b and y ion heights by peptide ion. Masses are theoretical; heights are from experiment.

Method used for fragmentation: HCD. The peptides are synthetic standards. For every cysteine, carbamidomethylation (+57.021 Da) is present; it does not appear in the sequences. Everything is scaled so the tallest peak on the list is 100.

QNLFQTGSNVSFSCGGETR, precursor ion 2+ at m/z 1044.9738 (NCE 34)
175.12;100 y1
243.11;68 b2
276.17;53 y2
356.19;59 b3
503.26;11 b4
519.25;21 y5
607.27;13 y11^2+
679.28;20 y6
679.29;20 y13^2+
766.31;50 y7
913.38;24 y8
1000.42;79 y9
1099.48;25 y10
1213.53;27 y11
1300.56;23 y12
1323.63;18 b12
1357.58;78 y13
1458.63;77 y14
1570.70;10 b14
1586.69;36 y15
1733.75;25 y16

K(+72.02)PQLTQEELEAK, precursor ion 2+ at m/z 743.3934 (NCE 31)
147.11;82 y1
218.15;90 y2
298.18;78 b2
347.19;24 y3
384.72;1 b6^2+
423.71;6 y7^2+
426.23;64 b3
449.24;5 b7^2+
460.28;32 y4
474.24;8 y8^2+
539.32;24 b4
570.30;9 b9^2+
589.32;21 y5
594.81;7 y10^2+
634.82;36 b10^2+
640.37;13 b5
643.34;100 y11^2+
670.34;2 b11^2+
718.36;25 y6
768.43;7 b6
846.42;28 y7
897.47;16 b7
947.47;70 y8
1026.51;31 b8
1060.55;73 y9
1188.61;29 y10
1268.64;10 b10
1285.66;43 y11
1339.67;1 b11

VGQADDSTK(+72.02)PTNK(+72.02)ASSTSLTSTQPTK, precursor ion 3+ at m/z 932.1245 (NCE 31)
147.11;20 y1
248.16;8 y2
285.16;22 b3
345.21;100 y3
356.19;5 b4
438.25;1 y8^2+
471.22;15 b5
473.27;8 y4
574.32;16 y5
586.25;14 b6
619.32;2 y12^2+
654.84;4 y13^2+
661.35;40 y6
743.85;10 b13^2+
762.40;38 y7
774.33;14 b8
875.48;27 y8
910.97;19 y17^2+
960.45;1 b18^2+
962.52;33 y9
974.44;42 b9
1063.56;17 y10
1150.59;21 y11
1237.63;35 y12
1286.59;1 b12
1308.66;31 y13
1319.64;1 y24^2+
1508.78;1 y14
1723.87;2 y16

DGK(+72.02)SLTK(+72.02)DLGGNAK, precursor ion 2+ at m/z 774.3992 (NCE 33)
147.11;11 y1
173.06;4 b2
218.15;7 y2
332.19;8 y3
373.17;100 b3
389.21;17 y4
446.24;43 y5
460.20;16 b4
488.26;3 y9^2+
559.32;36 y6
573.29;2 b5
674.34;45 b6
674.35;45 y7
874.45;39 b7
874.46;39 y8
975.51;74 y9
1088.59;42 y10
1175.63;79 y11

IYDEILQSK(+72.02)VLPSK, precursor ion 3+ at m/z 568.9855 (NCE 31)
147.11;29 y1
222.64;1 y4^2+
234.14;19 y2
277.15;10 b2
331.20;100 y3
372.24;4 y6^2+
392.18;15 b3
415.75;3 y7^2+
444.28;36 y4
521.22;29 b4
536.32;1 y9^2+
543.35;18 y5
631.34;1 b10^2+
634.31;22 b5
743.47;7 y6
747.39;6 b6
830.50;27 y7
875.45;5 b7
958.56;12 y8
962.48;1 b8
1071.64;9 y9
1162.60;1 b9
1184.72;1 y10
1374.75;1 b11
1428.79;1 y12

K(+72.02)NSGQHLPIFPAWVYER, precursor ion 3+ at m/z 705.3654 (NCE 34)
175.12;93 y1
230.11;29 b4^2+
294.14;8 b5^2+
304.16;7 y2
315.17;36 b2
646.34;51 b11^2+
752.37;12 y5
824.44;15 b14^2+
828.44;18 y13^2+
837.42;19 b7
920.46;12 y7
957.49;9 y16^2+
1194.63;9 b10
1291.68;100 b11

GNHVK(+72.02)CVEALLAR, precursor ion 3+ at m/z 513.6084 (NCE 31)
155.07;5 b3^2+
172.07;3 b2
175.12;73 y1
246.16;38 y2
304.66;7 b5^2+
309.13;17 b3
359.24;42 y3
408.20;8 b4
472.32;40 y4
543.36;100 y5
590.79;4 b10^2+
608.32;23 b5
647.33;2 b11^2+
672.40;80 y6
682.85;6 b12^2+
771.47;19 y7

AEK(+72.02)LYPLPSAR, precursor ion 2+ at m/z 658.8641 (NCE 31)
175.12;22 y1
201.09;20 b2
246.16;2 y2
320.69;1 y6^2+
339.18;4 b5^2+
401.20;77 b3
444.25;1 b7^2+
514.29;9 b4
536.29;1 b9^2+
543.32;7 y5
558.82;1 y9^2+
623.35;4 y10^2+
640.38;100 y6
677.35;3 b5
774.40;1 b6
803.44;62 y7
887.49;1 b7
916.53;32 y8
1071.57;2 b9
1116.64;8 y9
1142.61;10 b10

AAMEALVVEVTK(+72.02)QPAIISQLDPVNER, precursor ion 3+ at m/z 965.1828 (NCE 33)
143.08;1 b2
175.12;6 y1
274.12;5 b3
304.16;4 y2
307.67;1 y5^2+
403.16;7 b4
418.20;5 y3
474.20;12 b5
585.81;1 y10^2+
587.29;20 b6
614.33;100 y5
642.35;1 y11^2+
686.35;21 b7
726.40;3 y13^2+
729.35;21 y6
770.41;1 b14^2+
785.42;9 b8
842.44;16 y7
914.47;9 b9
970.50;11 y8
1013.53;5 b10
1057.53;38 y9
1114.58;2 b11
1170.61;31 y10
1283.70;10 y11
1354.73;3 y12
1442.76;1 b13
1451.79;40 y13
1579.84;5 y14
1779.96;1 y15
1881.01;1 y16

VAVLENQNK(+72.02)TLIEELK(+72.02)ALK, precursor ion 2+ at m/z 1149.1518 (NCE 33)
147.11;22 y1
171.11;77 b2
260.20;18 y2
270.18;100 b3
331.23;37 y3
383.27;17 b4
512.31;10 b5
531.35;53 y4
626.35;8 b6
644.43;32 y5
754.41;16 b7
773.48;36 y6
868.45;7 b8
902.52;80 y7
1015.60;64 y8
1068.57;11 b9
1128.69;60 y9
1229.74;90 y10
1282.70;3 b11
1429.85;36 y11
1543.89;41 y12
1671.95;12 y13
1786.00;22 y14
1915.04;12 y15

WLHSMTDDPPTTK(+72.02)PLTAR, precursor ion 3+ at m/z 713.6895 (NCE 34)
175.12;23 y1
246.16;3 y2
279.17;5 y5^2+
300.17;1 b2
347.20;7 y3
378.68;1 b6^2+
379.23;2 y6^2+
436.19;1 b7^2+
437.23;18 b3
460.29;4 y4
493.71;5 b8^2+
524.26;5 b4
528.81;10 y9^2+
542.23;3 b9^2+
557.34;100 y5
577.33;27 y10^2+
590.76;2 b10^2+
655.30;4 b5
756.35;3 b6
757.46;19 y6
858.50;29 y7
871.38;6 b7
959.55;26 y8
986.40;47 b8
1056.60;39 y9
1083.46;5 b9
1153.66;4 y10
1180.51;4 b10
1382.60;2 b12

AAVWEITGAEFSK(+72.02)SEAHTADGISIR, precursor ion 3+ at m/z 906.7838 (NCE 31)
143.08;28 b2
175.12;54 y1
242.15;19 b3
288.20;5 y2
375.24;6 y3
428.23;19 b4
485.26;4 y9^2+
545.34;42 y5
557.27;30 b5
585.30;8 y11^2+
628.82;7 y12^2+
670.36;10 b6
731.40;4 y7
772.39;8 y14^2+
832.45;17 y8
845.92;5 y15^2+
875.42;16 b16^2+
899.46;16 b9
910.44;6 y16^2+
943.95;7 b17^2+
969.51;11 y9
974.47;36 y18^2+
1025.00;100 y19^2+
1040.55;14 y10
1081.54;40 y20^2+
1087.51;4 b20^2+
1169.59;15 y11
1239.10;19 y22^2+
1256.62;18 y12
1262.61;5 b12
1543.77;15 y14
1749.83;5 b16
1819.88;4 y16

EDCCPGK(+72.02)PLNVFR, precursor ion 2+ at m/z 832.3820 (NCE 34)
175.12;14 y1
245.08;4 b2
322.19;9 y2
421.26;4 y3
473.28;1 y7^2+
535.30;8 y4
550.32;5 y9^2+
648.38;2 y5
745.44;100 y6
945.55;6 y7
1002.57;16 y8
1099.63;100 y9
1534.71;1 y12